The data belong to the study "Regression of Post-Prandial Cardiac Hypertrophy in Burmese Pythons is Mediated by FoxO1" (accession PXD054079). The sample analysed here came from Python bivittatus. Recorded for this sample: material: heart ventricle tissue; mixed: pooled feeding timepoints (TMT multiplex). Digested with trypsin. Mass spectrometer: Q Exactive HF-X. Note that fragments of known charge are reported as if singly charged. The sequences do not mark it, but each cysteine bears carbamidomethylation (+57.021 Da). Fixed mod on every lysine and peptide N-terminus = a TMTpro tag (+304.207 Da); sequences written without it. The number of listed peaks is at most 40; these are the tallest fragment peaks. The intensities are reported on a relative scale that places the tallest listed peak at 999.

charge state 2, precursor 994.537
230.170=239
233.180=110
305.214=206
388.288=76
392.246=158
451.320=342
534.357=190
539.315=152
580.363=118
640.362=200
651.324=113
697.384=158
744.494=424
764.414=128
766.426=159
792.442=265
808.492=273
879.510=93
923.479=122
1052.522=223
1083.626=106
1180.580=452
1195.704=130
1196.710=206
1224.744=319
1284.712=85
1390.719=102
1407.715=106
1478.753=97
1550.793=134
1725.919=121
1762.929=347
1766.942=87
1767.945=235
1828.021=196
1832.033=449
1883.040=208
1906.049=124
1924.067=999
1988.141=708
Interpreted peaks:
451.320 y1 +K
808.492 y4 +PIM[Oxidation]
392.246 b1 +S
539.315 b2 +F
640.362 b3 +T
697.384 b4 +G
923.479 b6 +PE
1052.522 b7 +E
1180.580 b8 +Q
1390.719 b10 +PI
534.357 y2-CH4SO
744.494 y4-CH4SO
1284.712 y9-CH4SO
305.214 intact tag
Interpretation: SFTGPEEQPIM[Oxidation]K, confident
Modified residues: oxidation on M11 | Molecular formula: C76[13C]14H144N16[15N]4O27S | Share of listed intensity explained: 34% | Bonds covered: 9 of 11 | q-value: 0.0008 | Protein: Catalase (CAT, A0A9F2WGG4) | Residues: 408-419 | Measured neutral mass: 1987.059 Da | Order taken from the database: P5-E6, P9-I10